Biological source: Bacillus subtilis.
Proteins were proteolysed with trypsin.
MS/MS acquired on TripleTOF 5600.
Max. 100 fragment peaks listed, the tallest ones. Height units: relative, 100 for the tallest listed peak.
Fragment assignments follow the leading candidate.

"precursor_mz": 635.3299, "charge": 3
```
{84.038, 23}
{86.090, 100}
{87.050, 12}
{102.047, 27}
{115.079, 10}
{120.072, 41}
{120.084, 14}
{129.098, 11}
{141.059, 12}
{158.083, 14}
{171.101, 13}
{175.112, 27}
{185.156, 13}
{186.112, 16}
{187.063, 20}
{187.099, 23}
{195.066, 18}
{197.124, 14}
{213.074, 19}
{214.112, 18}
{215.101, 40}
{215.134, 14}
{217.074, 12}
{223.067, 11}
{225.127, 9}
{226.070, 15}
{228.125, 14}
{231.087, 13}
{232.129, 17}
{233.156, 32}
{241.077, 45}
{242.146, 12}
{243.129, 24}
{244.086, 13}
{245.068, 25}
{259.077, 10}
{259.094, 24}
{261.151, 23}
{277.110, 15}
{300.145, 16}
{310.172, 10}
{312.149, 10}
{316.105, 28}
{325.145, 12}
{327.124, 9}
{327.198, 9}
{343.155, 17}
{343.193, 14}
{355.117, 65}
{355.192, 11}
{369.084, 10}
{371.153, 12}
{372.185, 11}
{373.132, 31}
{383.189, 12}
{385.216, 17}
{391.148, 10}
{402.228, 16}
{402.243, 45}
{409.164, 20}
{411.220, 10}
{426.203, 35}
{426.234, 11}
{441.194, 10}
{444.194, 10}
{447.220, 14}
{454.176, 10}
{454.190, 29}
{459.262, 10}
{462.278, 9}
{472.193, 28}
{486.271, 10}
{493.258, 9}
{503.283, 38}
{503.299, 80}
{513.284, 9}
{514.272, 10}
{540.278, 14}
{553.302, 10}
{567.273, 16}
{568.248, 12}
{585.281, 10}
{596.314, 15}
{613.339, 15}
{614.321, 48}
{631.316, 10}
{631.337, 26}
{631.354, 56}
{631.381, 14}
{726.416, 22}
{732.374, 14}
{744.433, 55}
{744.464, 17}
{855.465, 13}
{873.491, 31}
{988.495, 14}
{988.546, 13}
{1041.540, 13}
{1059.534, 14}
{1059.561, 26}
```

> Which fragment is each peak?
241.077 [b2-H2O], 259.094 [b2], 355.117 [b3-H2O], 373.132 [b3], 385.216 [y4-NH3], 402.243 [y4], 447.220 [int(FIAD)], 454.190 [b4-H2O], 472.193 [b4], 486.271 [y5-NH3], 503.299 [y5], 567.273 [b5-H2O], 568.248 [b5-NH3], 585.281 [b5], 613.339 [y6-H2O], 614.321 [y6-NH3], 631.354 [y6], 726.416 [y7-H2O], 744.433 [y7], 855.465 [y8-H2O], 873.491 [y8], 988.495 [y9], 1041.540 [y10-H2O], 1059.534 [y10]

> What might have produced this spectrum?
EENVLFIADEIQTGLGR
Certainty: very high, 99%